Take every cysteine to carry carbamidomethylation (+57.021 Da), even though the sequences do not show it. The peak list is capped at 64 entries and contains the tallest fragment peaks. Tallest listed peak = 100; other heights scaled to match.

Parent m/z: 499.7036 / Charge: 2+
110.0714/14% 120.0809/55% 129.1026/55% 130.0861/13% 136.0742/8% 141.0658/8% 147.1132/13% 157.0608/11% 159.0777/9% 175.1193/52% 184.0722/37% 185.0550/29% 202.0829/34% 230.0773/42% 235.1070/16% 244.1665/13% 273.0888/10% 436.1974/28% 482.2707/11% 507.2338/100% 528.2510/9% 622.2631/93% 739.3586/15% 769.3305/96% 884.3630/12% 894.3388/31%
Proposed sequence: NDFDACTR
Probability correct: 99%
Error: +0.3 ppm; Share of listed intensity explained: 63%; Backbone bonds with an ion: 6 of 7; Source protein: PCI domain-containing protein (A0A3Q7HUN1); Position in protein: 22-29; Protein's organism: Solanum lycopersicum; Neutral mass: 997.393 Da; Stretches of unproven order: C6-T7
Peak labels:
110.0714/14% [unknown] 120.0809/55% [F immonium] 129.1026/55% [unknown] 130.0861/13% [unknown] 136.0742/8% [unknown] 141.0658/8% [unknown] 147.1132/13% [unknown] 157.0608/11% [unknown] 159.0777/9% [unknown] 175.1193/52% [y1] 184.0722/37% [unknown] 185.0550/29% [unknown] 202.0829/34% [a2] 230.0773/42% [b2] 235.1070/16% [unknown] 244.1665/13% [unknown] 273.0888/10% [unknown] 436.1974/28% [y3] 482.2707/11% [unknown] 507.2338/100% [y4] 528.2510/9% [unknown] 622.2631/93% [y5] 739.3586/15% [unknown] 769.3305/96% [y6] 884.3630/12% [y7] 894.3388/31% [unknown]

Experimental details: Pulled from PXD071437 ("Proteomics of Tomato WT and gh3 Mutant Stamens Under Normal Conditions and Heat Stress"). Biological source: Solanum lycopersicum. Enzymatic digestion was performed using trypsin. Data acquired on Q Exactive.